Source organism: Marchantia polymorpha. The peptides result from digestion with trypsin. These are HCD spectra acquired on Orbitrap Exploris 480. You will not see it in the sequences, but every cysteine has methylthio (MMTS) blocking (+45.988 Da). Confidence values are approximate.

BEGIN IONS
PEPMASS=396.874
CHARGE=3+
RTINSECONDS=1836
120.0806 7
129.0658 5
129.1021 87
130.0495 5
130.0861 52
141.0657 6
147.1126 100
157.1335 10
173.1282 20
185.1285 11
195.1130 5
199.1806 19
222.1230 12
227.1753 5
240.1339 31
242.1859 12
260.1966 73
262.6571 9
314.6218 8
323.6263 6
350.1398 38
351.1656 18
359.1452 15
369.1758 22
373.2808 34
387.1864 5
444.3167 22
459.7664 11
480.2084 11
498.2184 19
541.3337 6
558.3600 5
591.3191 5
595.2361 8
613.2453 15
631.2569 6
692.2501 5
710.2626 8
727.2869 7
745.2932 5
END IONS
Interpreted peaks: y1-H2O = 129.10, y1-NH3 = 130.09, y1 = 147.11, int AL-CO = 157.13, int AL = 185.13, int LL-CO = 199.18, int LL = 227.18, b2-H2O = 240.13, y2-H2O = 242.19, y2 = 260.20, b3-H2O = 369.18, y3 = 373.28, b3 = 387.19, y4 = 444.32, b4-H2O = 498.22, y5-NH3 = 541.33, y5 = 558.36, b5-H2O = 613.25, b5 = 631.26, b6-H2O = 727.29, b6 = 745.29
Peptide: EKEEDNALLK
How sure: 0.99
Close rivals: -
Mods: none
Molecular formula: C50H85N13O20
Calculated mass: 1187.6034 Da
Intensity explained: 73%
Bond coverage: 6 of 9
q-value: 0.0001
Observed mass: 1187.600 Da
Order not fixed by the main ion series: E1-E3, E4-D5